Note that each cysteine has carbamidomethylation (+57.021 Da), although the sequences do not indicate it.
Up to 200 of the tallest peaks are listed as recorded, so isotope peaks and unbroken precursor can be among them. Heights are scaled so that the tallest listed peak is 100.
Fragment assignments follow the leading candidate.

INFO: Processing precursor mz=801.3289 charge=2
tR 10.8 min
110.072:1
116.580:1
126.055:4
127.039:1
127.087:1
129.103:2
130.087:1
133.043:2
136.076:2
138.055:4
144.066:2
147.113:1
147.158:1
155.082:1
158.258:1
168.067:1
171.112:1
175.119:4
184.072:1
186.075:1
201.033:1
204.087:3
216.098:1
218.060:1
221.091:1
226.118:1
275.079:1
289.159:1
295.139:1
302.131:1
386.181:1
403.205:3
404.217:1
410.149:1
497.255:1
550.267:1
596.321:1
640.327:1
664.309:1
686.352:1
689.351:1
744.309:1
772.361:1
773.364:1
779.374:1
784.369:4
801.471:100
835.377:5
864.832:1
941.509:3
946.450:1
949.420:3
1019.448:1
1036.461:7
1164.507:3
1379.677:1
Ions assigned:
175.119  y(1) +R
289.159  y(2) +N
403.205  y(3) +N
550.267  y(4) +F
664.309  y(5) +N
835.377  y(7) +GN
949.420  y(8) +N
1036.461  y(9) +S
1164.507  y(10) +Q
221.091  b(2) +YG
386.181  y(3)-NH3
1019.448  y(9)-NH3
216.098  int QS
218.060  int GC
275.079  int GGC
133.043  C(cam) immonium
136.076  Y immonium
Best match: YGGCQSNGNNFNNR
Est. probability: 99%
Modifications: only the fixed ones | Formula: C63H92N24O24S | Precursor error: -0.3 ppm | Intensity explained: 20% | Bond coverage: 10 of 13 | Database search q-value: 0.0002 | Species: Apis mellifera

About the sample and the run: Sample: Apis mellifera. Protein cleavage by trypsin. Data acquired on Q Exactive.